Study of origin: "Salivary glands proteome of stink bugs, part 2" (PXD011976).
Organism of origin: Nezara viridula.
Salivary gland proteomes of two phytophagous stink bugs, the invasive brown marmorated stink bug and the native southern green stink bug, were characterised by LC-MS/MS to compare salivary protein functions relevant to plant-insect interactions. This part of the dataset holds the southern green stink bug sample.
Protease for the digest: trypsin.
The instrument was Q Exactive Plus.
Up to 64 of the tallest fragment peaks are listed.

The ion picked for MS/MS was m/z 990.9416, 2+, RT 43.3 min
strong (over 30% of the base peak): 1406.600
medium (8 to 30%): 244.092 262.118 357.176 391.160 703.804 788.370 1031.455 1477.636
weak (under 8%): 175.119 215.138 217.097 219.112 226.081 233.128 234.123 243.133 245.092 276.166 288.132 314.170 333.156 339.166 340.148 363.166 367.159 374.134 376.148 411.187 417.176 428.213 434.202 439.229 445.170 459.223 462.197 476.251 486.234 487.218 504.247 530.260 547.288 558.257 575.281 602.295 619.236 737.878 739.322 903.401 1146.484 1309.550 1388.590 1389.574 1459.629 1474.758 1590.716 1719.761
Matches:
* FNELAPYDQDWYYTR | 99%
Mods: none
Chemical formula: C93H121N21O28
Calculated mass: 1979.8690 Da
Precursor mass error: -0.2 ppm
Bonds covered: 13 of 14
Source protein: 40S ribosomal protein S19 (NEZAVI_LOCUS10062, A0A9P0MMJ7)
Organism: Nezara viridula
Observed mass: 1979.869 Da
Order not fixed by the main ion series: F1-N2
Assignments:
m/z 175.119: y1
m/z 215.138: int(EL-CO)
m/z 226.081: int(NE-H2O)
m/z 234.123: a2
m/z 243.133: int(EL)
m/z 244.092: int(NE)
m/z 245.092: b2-NH3
m/z 262.118: b2
m/z 276.166: y2
m/z 314.170: int(ELA)
m/z 339.166: int(NEL-H2O)
m/z 357.176: int(NEL)
m/z 363.166: a3
m/z 374.134: b3-NH3
m/z 376.148: int(PYD)
m/z 391.160: b3
m/z 428.213: int(NELA)
m/z 439.229: y3
m/z 476.251: a4
m/z 486.234: b4-H2O
m/z 487.218: b4-NH3
m/z 504.247: b4
m/z 547.288: a5
m/z 558.257: b5-NH3
m/z 575.281: b5
m/z 602.295: y4
m/z 619.236: int(PYDQD)
m/z 703.804: y10^2+
m/z 739.322: y11^2+
m/z 788.370: y5
m/z 903.401: y6
m/z 1031.455: y7
m/z 1146.484: y8
m/z 1309.550: y9
m/z 1388.590: y10-H2O
m/z 1389.574: y10-NH3
m/z 1406.600: y10
m/z 1459.629: y11-H2O
m/z 1477.636: y11
m/z 1590.716: y12
m/z 1719.761: y13